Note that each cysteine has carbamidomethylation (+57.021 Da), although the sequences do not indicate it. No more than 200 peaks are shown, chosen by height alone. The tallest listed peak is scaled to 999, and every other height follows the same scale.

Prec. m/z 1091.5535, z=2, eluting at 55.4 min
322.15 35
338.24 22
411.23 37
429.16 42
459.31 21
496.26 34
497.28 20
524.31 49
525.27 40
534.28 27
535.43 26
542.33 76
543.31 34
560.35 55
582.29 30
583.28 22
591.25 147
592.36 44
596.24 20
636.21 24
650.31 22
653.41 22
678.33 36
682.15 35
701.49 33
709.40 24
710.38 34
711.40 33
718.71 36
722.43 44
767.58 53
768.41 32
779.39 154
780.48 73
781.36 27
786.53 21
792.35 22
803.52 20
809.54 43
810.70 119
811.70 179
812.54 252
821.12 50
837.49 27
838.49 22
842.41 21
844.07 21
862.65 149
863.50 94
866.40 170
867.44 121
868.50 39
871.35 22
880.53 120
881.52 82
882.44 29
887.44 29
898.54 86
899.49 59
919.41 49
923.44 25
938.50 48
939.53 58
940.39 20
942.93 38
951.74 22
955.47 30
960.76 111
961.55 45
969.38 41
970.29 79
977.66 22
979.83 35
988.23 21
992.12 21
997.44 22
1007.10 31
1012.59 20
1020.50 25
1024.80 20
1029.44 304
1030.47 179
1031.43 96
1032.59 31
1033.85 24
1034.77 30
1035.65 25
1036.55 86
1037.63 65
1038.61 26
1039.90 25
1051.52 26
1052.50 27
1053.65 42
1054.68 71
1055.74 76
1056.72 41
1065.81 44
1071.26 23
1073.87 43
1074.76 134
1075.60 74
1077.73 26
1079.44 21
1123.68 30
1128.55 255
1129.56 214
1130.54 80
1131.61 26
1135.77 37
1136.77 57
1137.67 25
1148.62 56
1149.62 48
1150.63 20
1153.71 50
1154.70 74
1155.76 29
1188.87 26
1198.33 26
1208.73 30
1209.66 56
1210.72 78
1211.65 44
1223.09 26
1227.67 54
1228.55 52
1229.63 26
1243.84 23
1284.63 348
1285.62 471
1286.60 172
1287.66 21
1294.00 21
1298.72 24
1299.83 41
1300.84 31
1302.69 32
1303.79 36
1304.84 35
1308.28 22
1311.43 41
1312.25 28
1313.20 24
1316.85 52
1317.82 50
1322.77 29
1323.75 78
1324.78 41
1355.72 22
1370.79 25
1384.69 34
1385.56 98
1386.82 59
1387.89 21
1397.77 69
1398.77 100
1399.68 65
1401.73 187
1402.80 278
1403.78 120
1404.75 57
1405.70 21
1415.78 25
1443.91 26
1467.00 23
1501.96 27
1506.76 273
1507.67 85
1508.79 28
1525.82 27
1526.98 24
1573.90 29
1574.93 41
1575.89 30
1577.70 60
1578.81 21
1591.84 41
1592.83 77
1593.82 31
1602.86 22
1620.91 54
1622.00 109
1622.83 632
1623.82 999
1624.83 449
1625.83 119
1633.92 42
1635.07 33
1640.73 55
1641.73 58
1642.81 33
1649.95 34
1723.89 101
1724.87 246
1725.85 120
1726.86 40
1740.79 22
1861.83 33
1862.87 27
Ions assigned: 322.15 is y2 | 534.28 is y4 | 591.25 is y5 | 722.43 is y6 | 779.39 is y7 | 866.40 is y8 | 1029.44 is y9 | 1128.55 is y10 | 1227.67 is y11 | 1284.63 is y12 | 1397.77 is y13 | 1525.82 is y14 | 1622.83 is y15 | 1723.89 is y16 | 862.65 is y16^2 | 459.31 is b4 | 560.35 is b5 | 898.54 is b8 | 955.47 is b9 | 1054.68 is b10 | 1153.71 is b11 | 1403.78 is b13 | 1591.84 is b15 | 1012.59 is y9-17 | 542.33 is b5-18 | 880.53 is b8-18 | 938.50 is b9-17 | 1036.55 is b10-18 | 1135.77 is b11-18 | 1298.72 is b12-18 | 1573.90 is b15-18 | 543.31 is b5-18 isotope | 592.36 is y5 isotope | 780.48 is y7 isotope | 867.44 is y8 isotope | 899.49 is b8 isotope | 1030.47 is y9 isotope | 1129.56 is y10 isotope | 1228.55 is y11 isotope | 1404.75 is b13 isotope | 1526.98 is y14 isotope
Interpretation: IMTITPQIGVVYSGMGPDFR (0.99)
PTMs: none; Calculated monoisotopic mass: 2181.0962 Da; Error: -1.7 ppm; Matched intensity: 31%; Backbone bonds with an ion: 14 of 19; Residues whose order the peaks leave open: I1-I4, P17-D18, F19-R20

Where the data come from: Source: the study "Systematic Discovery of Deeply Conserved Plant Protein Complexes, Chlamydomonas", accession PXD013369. The sample material stems from Chlamydomonas reinhardtii. Experimental condition: run type: fraction series; material: whole cells; fraction: 50. Proteolytic enzyme: trypsin. The spectra were recorded with CID fragmentation. Fragments were measured at unit resolution, so match them within 0.5 m/z.